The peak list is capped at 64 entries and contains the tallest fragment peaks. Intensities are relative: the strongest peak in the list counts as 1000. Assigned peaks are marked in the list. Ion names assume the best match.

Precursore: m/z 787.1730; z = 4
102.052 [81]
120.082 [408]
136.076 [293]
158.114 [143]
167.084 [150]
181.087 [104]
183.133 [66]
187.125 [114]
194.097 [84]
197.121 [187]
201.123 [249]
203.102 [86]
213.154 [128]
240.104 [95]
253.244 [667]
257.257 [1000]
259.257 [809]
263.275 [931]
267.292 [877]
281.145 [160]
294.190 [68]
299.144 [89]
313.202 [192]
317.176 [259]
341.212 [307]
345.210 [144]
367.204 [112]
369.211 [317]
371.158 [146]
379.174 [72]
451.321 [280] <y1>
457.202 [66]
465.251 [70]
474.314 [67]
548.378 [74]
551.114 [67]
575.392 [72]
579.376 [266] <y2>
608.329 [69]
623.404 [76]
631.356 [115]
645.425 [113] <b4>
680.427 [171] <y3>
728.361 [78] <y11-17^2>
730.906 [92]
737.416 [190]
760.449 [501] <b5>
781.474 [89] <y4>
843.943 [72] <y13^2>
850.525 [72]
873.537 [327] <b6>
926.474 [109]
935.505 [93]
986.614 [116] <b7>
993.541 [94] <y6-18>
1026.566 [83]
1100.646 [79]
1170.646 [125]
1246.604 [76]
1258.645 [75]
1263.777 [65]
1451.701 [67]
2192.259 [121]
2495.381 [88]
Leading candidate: (+304.21)-LGVADIIDC(+57.02)VVLTSSSEATETTQK(+304.21)
Probability correct: 90%
PTMs: a TMTpro tag on the N-terminus, carbamidomethylation on C9 and a TMTpro tag on K24
Formula: C122[13C]14H231N29[15N]4O48S
Mass error: -2.9 ppm
Share of listed intensity explained: 17%
Protein match: NFATC2-interacting protein (Nfatc2ip, G3I7M7)
Protein positions: 320-343
Species: Cricetulus griseus
Residues whose order the peaks leave open: L1-A4, D8-V11, L12-E20

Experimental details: Sample origin: Cricetulus griseus. Conditions of this sample: run type: fraction series; strain: CHO-K1 GS; material: cells; extract: tryptic peptides, high pH reversed-phase fraction; fraction: fraction 3. Digest: trypsin. What were the spectra measured on? timsTOF Pro.